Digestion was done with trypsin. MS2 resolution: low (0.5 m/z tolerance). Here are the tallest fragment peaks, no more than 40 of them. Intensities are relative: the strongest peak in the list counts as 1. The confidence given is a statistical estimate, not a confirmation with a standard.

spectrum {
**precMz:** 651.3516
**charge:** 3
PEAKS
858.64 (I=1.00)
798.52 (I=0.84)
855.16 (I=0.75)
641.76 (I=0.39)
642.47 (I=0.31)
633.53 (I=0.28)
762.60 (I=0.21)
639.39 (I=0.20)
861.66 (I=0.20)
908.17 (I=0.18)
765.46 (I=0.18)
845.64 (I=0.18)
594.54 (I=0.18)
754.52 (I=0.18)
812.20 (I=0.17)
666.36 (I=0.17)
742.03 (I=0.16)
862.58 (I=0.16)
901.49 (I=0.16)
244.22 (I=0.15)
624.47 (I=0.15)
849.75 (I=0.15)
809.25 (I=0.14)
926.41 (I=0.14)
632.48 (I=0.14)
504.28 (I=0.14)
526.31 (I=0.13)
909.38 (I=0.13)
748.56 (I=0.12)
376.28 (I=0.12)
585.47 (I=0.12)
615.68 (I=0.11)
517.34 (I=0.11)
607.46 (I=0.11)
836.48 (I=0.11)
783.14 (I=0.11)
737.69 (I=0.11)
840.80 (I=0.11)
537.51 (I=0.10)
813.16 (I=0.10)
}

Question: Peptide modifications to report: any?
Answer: Modifications to report: none.

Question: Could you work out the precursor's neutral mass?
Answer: Applying (m/z − 1.00728) × 3 yields 1951.033 Da.

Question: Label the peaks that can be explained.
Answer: y2 = 244.22, y5 = 607.46, y6 = 754.52, y7 = 901.49, y10++ = 594.54, y15++ = 809.25, y16++ = 858.64, y17++ = 908.17, b7 = 666.36, b9 = 836.48, b11++ = 526.31, b14++ = 742.03, b15++ = 798.52, b16++ = 855.16, y10-H2O++ = 585.47, b11-H2O++ = 517.34, b8 or y14++ = 765.46

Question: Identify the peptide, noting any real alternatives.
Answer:
1) HVVSDAGVANTFFHLLPK 99%

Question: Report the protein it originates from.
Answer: Kinesin-associated protein 3 (CGI_10017496, K1QMK5), residues 369 to 386; the same sequence is also encoded elsewhere (other genes: 1).